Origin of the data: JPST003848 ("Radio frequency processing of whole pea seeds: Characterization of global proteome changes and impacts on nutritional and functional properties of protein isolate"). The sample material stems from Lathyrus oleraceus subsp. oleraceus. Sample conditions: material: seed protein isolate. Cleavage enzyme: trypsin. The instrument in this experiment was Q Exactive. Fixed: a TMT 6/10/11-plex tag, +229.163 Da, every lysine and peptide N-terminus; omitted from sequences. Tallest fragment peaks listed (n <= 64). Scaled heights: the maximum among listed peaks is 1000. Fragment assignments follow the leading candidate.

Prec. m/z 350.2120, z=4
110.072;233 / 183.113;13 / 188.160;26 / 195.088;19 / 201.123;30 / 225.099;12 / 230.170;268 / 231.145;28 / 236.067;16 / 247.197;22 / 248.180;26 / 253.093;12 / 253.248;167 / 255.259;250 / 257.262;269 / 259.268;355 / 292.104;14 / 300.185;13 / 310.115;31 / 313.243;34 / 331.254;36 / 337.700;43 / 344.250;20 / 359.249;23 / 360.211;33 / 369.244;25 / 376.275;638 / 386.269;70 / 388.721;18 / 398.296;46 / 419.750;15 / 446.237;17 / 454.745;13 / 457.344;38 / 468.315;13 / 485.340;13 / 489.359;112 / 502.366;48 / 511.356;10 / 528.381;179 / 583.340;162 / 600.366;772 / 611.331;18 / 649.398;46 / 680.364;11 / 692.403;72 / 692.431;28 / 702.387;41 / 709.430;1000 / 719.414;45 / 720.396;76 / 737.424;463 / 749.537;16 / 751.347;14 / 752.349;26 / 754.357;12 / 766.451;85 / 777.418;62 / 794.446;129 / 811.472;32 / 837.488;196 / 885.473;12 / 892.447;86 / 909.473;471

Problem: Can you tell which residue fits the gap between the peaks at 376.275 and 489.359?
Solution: Observed difference: 113.084. Matching residue: leucine or isoleucine (L/I). Residue mass: 113.084.

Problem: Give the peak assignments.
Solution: 110.072 [immonium H], 195.088 [internal-HG], 225.099 [internal-N[Deamidated]H-CO], 230.170 [tag ion], 253.093 [internal-N[Deamidated]H], 310.115 [internal-N[Deamidated]HG], 359.249 [y1-NH3], 360.211 [b4-H2O++], 376.275 [y1], 386.269 [b1], 388.721 [b5-H2O++], 446.237 [b6-H2O++], 457.344 [a2], 468.315 [b2-NH3], 485.340 [b2], 489.359 [y2], 583.340 [b3-NH3], 600.366 [b3], 709.430 [a4], 719.414 [b4-H2O], 720.396 [b4-NH3], 737.424 [b4], 766.451 [a5], 777.418 [b5-NH3], 794.446 [b5], 892.447 [b6-NH3], 909.473 [b6]

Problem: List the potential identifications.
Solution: RVN[Deamidated]HGDLK
Confidence: 99%
Not ruled out: none close

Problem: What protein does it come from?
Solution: Dehydrin (KIW84_011009, A0A9D4YMF5, Pisum sativum), residues 208 to 215.

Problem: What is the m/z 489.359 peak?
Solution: What appears at m/z 489.359 is y2, namely the last 2 residues (LK), charge 1+.

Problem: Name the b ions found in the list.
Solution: b1, b2, b3, b4, b5 and b6.

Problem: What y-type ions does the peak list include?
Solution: y1 and y2.